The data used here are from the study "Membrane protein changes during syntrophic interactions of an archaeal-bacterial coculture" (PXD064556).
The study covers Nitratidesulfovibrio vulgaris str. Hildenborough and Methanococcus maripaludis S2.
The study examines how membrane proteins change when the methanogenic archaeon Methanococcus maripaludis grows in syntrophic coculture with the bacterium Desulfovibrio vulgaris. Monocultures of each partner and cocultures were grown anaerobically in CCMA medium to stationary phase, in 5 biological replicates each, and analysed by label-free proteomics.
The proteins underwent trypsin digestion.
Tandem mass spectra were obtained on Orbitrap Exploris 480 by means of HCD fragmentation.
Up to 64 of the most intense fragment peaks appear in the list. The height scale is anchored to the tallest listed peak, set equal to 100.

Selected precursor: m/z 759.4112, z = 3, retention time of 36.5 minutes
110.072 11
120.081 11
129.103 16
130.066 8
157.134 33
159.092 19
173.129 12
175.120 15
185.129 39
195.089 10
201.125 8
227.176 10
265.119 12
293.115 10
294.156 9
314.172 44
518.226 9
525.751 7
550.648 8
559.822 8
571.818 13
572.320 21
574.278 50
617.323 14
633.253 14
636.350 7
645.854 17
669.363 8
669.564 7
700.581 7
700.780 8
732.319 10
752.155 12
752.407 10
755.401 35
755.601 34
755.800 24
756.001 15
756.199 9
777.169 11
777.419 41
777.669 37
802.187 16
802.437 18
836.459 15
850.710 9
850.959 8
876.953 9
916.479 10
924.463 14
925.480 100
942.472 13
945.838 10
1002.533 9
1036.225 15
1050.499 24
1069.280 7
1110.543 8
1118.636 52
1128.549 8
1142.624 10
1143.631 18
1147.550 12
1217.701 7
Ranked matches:
- ALELPGFTDDVPGKTVTVGFGR, 0.90
Molecular formula: C103H162N26O32
Calculated monoisotopic mass: 2275.1848 Da
Intensity explained: 34%
Protein: Hydroxylamine reductase (hcp, A0A0H3A6S9)
Residues: 373-394
Organism: Nitratidesulfovibrio vulgaris
Explained peaks: y18 2+ 925.480; y11 1118.636; b3 314.172; b2 185.129; a2 157.134; y8 836.459; y1 175.120; internal-PGFTDD 633.253; F immonium 120.081; y18-H2O 2+ 916.479; internal-PGFTD 518.226; y17 2+ 876.953; y11 2+ 559.822; y6 636.350; y12 1217.701
Likely also present: TVVFAHDATWPPMEFVDANK, 3+, precursor 759.04. Ions: b2 201.125; b9 942.472; y9 1050.499; b10 1128.549; y10 1147.550